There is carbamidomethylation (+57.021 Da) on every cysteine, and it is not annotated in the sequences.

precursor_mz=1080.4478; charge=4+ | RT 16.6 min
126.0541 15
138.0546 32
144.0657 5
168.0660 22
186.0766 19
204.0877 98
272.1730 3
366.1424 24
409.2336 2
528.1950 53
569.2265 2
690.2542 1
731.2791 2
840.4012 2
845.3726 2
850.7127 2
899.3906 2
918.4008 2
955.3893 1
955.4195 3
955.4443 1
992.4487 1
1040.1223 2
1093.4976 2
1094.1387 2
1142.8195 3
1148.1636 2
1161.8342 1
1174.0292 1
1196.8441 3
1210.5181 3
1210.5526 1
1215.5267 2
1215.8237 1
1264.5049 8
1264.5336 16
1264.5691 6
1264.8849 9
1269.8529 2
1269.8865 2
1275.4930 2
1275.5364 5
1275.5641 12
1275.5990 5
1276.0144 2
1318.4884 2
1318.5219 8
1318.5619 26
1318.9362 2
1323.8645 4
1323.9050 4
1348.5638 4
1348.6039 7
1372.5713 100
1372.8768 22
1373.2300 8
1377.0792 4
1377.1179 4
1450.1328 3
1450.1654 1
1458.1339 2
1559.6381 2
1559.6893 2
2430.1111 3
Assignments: 272.1730 [y2 +PR], 409.2336 [y3 +H], 845.3726 [y6 +CFE], 992.4487 [y7 +F], 1093.4976 [y8 +T], 955.4195 [b8], 138.0546 [ox HexNAc fragment], 144.0657 [ox HexNAc fragment], 168.0660 [ox HexNAc-2H2O], 186.0766 [ox HexNAc-H2O], 204.0877 [ox HexNAc], 366.1424 [ox HexHexNAc], 528.1950 [ox Hex2HexNAc], 850.7127 [Y1 3+], 899.3906 [Y1+Fuc 3+], 918.4008 [Y2 3+], 1174.0292 [Y0 2+], 1275.5641 [Y1 2+], 1450.1328 [Y2+Fuc 2+], 1458.1339 [Y3 2+]
First choice: MIAQHCVDANNTFCFEHPR plus an N-glycan near 1972 Da; its composition is open (prob. 90%)

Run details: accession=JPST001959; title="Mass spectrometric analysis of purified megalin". The biological material was derived from Rattus rattus. Megalin was purified from rat tissue and analysed by mass spectrometry to identify co-purified proteins that may be endogenous ligands. The study consists of a single run of the purified megalin preparation. Sample details: extract: purified megalin with co-purified proteins. Protease for the digest: trypsin. Spectra were acquired on TripleTOF 5600.